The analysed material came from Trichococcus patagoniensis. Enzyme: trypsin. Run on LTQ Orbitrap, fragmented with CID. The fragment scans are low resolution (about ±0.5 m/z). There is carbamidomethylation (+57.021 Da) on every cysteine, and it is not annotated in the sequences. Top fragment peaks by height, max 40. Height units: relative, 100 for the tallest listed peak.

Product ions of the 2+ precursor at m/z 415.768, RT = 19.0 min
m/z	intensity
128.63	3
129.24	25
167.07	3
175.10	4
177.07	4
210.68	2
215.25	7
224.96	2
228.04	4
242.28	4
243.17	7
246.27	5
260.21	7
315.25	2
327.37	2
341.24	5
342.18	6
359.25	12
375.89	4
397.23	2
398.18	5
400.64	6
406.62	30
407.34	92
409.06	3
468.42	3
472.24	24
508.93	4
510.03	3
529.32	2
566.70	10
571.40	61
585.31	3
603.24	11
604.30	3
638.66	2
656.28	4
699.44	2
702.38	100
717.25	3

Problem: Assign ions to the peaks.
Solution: y1 175.10; b2-NH3 243.17; y2 246.27; b2 260.21; y3 or b3 359.25; precursor-H2O^2 406.62; b4 or y4 472.24; y5 571.40; b5 585.31; b6 656.28; y6 702.38

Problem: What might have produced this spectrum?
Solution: KMVILAR (confidence 99%)

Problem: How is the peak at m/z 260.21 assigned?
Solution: Identity of m/z 260.21: b2 - the first 2 residues (KM), charge 1+.